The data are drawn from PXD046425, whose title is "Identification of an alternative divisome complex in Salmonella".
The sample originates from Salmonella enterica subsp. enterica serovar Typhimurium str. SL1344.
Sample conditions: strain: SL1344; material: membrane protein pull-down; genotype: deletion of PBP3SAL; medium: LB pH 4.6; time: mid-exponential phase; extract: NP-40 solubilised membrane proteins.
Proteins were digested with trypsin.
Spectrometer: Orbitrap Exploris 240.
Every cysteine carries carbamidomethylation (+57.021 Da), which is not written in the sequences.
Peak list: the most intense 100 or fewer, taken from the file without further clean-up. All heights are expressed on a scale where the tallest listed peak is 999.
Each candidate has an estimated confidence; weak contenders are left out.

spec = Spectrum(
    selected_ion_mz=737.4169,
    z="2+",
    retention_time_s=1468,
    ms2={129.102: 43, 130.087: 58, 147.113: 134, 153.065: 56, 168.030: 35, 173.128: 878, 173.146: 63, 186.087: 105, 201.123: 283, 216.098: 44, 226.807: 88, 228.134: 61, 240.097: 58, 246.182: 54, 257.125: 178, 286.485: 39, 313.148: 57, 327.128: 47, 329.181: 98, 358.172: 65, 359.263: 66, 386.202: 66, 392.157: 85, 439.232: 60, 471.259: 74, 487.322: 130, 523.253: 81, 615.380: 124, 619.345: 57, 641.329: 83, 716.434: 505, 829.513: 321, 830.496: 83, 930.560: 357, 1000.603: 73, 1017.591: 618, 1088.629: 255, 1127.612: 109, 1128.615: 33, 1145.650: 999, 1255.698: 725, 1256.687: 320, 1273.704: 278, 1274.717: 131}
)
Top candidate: TVQGASTLTQQLVK
Match confidence: 0.99
Elemental formula: C63H112N18O22 | Calculated monoisotopic mass: 1472.8199 Da | Share of listed intensity explained: 82% | Bond coverage: 12 of 13 | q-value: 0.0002 | Neutral mass: 1472.819 Da
Peak assignments:
y1-H2O	129.102
y1-NH3	130.087
y1	147.113
a2	173.128
internal-QG	186.087
b2	201.123
internal-GAS	216.098
internal-VQ	228.134
y2	246.182
internal-QQ	257.125
b3	329.181
internal-TQQ	358.172
y3	359.263
b4	386.202
b5-H2O	439.232
y4	487.322
y5	615.380
y6	716.434
y7	829.513
y8	930.560
y9	1017.591
y10	1088.629
y11	1145.650
y12-H2O	1255.698
y12	1273.704
y12 isotope	1274.717